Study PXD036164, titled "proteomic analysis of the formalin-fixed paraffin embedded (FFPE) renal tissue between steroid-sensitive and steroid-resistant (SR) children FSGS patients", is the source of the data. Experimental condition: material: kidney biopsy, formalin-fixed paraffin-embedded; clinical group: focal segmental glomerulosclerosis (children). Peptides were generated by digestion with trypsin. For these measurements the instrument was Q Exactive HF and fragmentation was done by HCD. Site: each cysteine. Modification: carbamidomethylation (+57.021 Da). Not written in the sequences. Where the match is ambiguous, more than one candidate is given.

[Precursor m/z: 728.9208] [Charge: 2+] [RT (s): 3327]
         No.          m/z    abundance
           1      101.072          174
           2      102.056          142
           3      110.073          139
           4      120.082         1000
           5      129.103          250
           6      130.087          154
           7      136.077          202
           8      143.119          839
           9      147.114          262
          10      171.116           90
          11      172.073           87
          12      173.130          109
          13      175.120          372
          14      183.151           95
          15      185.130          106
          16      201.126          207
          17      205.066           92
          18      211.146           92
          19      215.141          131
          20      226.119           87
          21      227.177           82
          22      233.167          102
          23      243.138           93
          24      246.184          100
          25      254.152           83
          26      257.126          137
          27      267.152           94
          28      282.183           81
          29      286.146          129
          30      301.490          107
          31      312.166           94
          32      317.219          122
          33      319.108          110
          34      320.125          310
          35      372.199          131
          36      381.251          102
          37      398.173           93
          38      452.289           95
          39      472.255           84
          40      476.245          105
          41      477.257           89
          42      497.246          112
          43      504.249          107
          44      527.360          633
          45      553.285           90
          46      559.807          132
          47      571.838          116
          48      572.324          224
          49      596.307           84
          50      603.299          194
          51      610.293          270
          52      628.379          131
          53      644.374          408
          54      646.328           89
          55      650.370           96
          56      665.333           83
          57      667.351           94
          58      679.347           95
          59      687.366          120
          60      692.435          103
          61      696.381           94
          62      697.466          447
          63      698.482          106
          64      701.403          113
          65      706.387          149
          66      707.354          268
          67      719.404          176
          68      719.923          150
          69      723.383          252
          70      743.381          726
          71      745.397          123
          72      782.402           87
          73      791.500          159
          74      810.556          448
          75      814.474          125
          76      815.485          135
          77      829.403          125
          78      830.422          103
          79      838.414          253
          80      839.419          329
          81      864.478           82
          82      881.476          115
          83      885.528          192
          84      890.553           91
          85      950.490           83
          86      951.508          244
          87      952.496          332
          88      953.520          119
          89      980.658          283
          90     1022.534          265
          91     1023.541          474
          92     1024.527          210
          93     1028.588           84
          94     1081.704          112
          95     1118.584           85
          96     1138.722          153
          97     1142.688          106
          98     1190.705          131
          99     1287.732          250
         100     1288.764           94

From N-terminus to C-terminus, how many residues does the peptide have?
It has 15 residues.

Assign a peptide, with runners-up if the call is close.
GNM[+15.9949]GTGILGLPLAVK
P(correct): 99%
Also possible: -

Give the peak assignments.
147.11 (y1) | 246.18 (y2) | 317.22 (y3) | 527.36 (y5) | 697.47 (y7) | 810.56 (y8) | 980.66 (y10) | 1081.70 (y11) | 1138.72 (y12) | 172.07 (b2) | 319.11 (b3) | 129.10 (y1-H2O) | 130.09 (y1-NH3) | 719.92 (precursor-H2O(2+))
Further peaks fit a co-eluting peptide: GDFIALDLGGSSFR (2+), giving 175.12 (y1) | 320.13 (b3) | 504.25 (b5) | 723.38 (y7) | 838.41 (y8) | 1022.53 (y10)